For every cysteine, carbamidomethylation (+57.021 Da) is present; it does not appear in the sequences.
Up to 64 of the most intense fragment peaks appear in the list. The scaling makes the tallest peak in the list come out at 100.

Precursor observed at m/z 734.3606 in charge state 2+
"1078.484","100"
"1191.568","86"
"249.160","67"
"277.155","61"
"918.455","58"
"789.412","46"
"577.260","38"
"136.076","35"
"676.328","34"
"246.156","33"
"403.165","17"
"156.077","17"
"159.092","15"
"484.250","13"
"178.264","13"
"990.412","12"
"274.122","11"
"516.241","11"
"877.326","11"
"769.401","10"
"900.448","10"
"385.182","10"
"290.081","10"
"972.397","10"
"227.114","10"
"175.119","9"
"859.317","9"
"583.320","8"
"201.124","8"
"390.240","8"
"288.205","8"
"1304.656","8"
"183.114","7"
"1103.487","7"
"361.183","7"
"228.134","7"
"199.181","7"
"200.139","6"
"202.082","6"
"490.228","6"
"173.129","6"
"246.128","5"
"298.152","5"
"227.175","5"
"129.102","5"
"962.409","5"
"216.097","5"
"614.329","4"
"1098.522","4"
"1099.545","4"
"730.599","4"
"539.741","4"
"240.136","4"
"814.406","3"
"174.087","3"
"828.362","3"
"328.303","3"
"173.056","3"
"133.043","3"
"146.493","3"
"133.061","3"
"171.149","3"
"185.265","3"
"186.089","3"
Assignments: y1 +R (175.12); y2 +A (246.16); y3 +D (361.18); y4 +E (490.23); y5 +S (577.26); y6 +V (676.33); y7 +L (789.41); y8 +E (918.46); y9 +C (1078.48); y9++ (539.74); y10 +L (1191.57); y11 +L (1304.66); b2 +YL (277.16); b3 +L (390.24); y8-H2O (900.45); a2 (249.16); int. LL-CO (199.18); int. LL (227.18); int. LC-CO (246.13); int. LC (274.12); int. CE (290.08); int. LCE (403.17); Imm-C(cam) (133.04); Imm-Y (136.08)
Possible identities: {"YLLCELVSEDAR": "99%"}
PTMs: only the fixed ones
Molecular formula: C63H102N16O22S
Error: -0.6 ppm
Cleavages seen: 11 of 11
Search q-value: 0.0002
Observed mass: 1466.707 Da
Order not shown by the fragments: none

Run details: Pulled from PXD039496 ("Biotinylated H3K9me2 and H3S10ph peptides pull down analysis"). The sample comes from Mus musculus. Enzymatic digestion was performed using trypsin. MS instrument: Orbitrap Fusion Lumos. Multiply charged fragments may be listed at their singly charged m/z, since the data were charge-deconvoluted.